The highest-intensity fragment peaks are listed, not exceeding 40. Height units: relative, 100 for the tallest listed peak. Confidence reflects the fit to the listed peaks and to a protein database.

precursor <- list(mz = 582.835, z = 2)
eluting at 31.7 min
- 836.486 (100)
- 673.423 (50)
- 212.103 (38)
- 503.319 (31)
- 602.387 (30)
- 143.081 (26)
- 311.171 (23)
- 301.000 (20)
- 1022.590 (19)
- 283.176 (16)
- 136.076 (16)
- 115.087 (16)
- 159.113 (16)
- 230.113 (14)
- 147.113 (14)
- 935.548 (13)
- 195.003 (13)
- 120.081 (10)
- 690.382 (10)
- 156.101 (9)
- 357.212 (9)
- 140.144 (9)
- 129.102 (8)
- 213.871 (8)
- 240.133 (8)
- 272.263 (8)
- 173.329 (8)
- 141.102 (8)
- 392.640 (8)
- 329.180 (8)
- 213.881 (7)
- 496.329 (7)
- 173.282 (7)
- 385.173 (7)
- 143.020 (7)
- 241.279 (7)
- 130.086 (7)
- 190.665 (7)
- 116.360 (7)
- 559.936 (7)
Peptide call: AASVYAVGK[Lactyl]VK, 90%
PTMs: lactylation on K9
Calculated monoisotopic mass: 1163.6550 Da
Matched intensity: 66%
Cleavages seen: 7 of 10
Neutral mass: 1163.655 Da
Order taken from the database: G8-V10
Peak identities:
ion	m/z
y7	836.486
y6	673.423
b3-H2O	212.103
y4	503.319
y5	602.387
b2	143.081
b4-H2O	311.171
y9	1022.590
imm(Y)	136.076
a2	115.087
b3	230.113
y1	147.113
y8	935.548
int VGK[Lactyl]	357.212
y1-H2O	129.102
b4	329.180
y1-NH3	130.086

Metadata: Species sampled: Frankliniella sp. BIOUG14947-G11. Sample conditions: material: whole insect; extract: anti-lactyllysine immunoaffinity enrichment. Digestion was done with trypsin. Which instrument and fragmentation? Q Exactive HF and HCD.